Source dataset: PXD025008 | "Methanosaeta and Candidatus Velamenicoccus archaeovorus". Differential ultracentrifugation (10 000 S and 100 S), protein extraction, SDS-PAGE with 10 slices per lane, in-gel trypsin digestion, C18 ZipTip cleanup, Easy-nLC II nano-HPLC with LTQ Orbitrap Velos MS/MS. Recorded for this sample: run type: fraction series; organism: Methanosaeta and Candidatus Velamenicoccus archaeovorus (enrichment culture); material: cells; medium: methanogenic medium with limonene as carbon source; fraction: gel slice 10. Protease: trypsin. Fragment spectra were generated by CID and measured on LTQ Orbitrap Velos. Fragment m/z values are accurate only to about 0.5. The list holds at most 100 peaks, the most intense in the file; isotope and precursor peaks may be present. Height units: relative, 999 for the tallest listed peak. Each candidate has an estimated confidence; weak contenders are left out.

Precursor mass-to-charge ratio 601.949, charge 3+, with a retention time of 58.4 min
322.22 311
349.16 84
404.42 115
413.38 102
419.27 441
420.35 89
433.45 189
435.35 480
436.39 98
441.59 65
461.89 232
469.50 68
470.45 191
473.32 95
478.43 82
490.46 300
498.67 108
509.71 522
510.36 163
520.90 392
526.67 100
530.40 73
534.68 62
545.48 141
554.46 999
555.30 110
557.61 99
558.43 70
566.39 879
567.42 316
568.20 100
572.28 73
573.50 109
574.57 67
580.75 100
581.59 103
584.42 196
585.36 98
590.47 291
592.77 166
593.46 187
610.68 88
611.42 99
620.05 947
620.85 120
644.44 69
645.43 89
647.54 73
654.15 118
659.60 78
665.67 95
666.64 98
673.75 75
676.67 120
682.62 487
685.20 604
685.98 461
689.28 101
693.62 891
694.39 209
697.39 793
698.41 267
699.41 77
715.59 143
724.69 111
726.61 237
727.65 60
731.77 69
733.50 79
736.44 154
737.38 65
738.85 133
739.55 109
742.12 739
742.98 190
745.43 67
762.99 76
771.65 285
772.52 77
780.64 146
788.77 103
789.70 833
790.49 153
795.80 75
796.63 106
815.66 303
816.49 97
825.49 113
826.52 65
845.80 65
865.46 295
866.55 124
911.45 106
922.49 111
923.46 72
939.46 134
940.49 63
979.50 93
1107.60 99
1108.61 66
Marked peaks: 322.22 (y2), 413.38 (y6++), 419.27 (b3), 420.35 (b3 13C), 433.45 (b7++), 435.35 (y3), 436.39 (y3 13C), 461.89 (b8++), 470.45 (y8++), 490.46 (b9++), 554.46 (b10++), 566.39 (y4), 567.42 (y4 13C), 620.05 (b11++), 685.20 (b12++), 693.62 (y12++), 697.39 (y5), 698.41 (y5 13C), 736.44 (b6), 737.38 (b6 13C), 742.12 (b13++), 771.65 (y13++), 815.66 (b14++), 825.49 (y6), 826.52 (y6 13C), 865.46 (b7), 866.55 (b7 13C), 922.49 (b8), 923.46 (b8 13C), 939.46 (y8), 940.49 (y8 13C), 979.50 (b9), 1107.60 (b10), 1108.61 (b10 13C)
Ranking:
  DFRPGYEGGQMMLFR, 0.99
Modified residues: none | Intensity explained: 54% | Bonds covered: 11 of 14 | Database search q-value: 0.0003 | Measured neutral mass: 1802.825 Da | Stretches of unproven order: D1-F2, P4-Y6